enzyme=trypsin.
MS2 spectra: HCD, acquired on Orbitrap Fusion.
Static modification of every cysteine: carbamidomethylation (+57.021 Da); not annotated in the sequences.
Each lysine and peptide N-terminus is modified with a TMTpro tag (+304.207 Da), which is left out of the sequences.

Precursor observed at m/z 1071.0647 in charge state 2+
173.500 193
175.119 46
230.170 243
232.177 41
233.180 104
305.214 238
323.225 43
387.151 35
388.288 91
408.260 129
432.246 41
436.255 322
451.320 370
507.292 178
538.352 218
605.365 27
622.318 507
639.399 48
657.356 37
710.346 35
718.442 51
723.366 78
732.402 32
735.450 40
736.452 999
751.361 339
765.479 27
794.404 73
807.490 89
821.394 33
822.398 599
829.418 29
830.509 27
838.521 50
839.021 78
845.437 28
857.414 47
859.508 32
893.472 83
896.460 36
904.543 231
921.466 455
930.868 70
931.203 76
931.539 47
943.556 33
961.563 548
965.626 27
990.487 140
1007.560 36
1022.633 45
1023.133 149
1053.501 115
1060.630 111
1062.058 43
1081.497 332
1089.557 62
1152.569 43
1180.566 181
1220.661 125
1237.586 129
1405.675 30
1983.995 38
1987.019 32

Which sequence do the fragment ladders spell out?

Precursor: m/z 1071.0647; charge: 2+; neutral mass: 2140.115 Da.

Series: y; read from: C-terminus; start: water plus a proton (19.018):
y1 451.320: +432.302 = K(+304.21)
y2 538.352: +87.032 = S
y3 639.399: +101.047 = T
y4 736.452: +97.053 = P
y5 807.490: +71.038 = A
y6 904.543: +97.053 = P
y7 961.563: +57.020 = G
y8 1060.630: +99.067 = V
y9 1220.661: +160.031 = C(+57.02)
What remains between the final y ion and the whole peptide (MH+)? 920.46 = unidentified residues

The b-ion series, read from the N-terminus, with a start of 1.007 (one proton):
b1 436.255: +435.248 = M with the terminal +304.21
b2 507.292: +71.037 = A
b3 622.318: +115.026 = D
b4 751.361: +129.043 = E
b5 822.398: +71.037 = A
b6 921.466: +99.068 = V
b7 1081.497: +160.031 = C(+57.02)
b8 1180.566: +99.069 = V
b9 1237.586: +57.020 = G
b11 1405.675: +168.089 = a gap (could be A + P, in either order)

Answer: the peptide is MADEAVCVGPAPTSK, with calculated mass 2140.115 Da.

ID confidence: confident, 99%
Peaks accounted for: 451.32 y1 | 538.35 y2 | 639.40 y3 | 736.45 y4 | 807.49 y5 | 904.54 y6 | 961.56 y7 | 1060.63 y8 | 1220.66 y9 | 436.26 b1 | 507.29 b2 | 622.32 b3 | 751.36 b4 | 822.40 b5 | 921.47 b6 | 1081.50 b7 | 1180.57 b8 | 1237.59 b9 | 1405.68 b11 | 718.44 y4-H2O | 943.56 y7-H2O | 408.26 a1 | 723.37 a4 | 794.40 a5 | 893.47 a6 | 1053.50 a7 | 1152.57 a8 | 1062.06 p-H2O(2+) | 387.15 internal-ADEA | 305.21 tag ion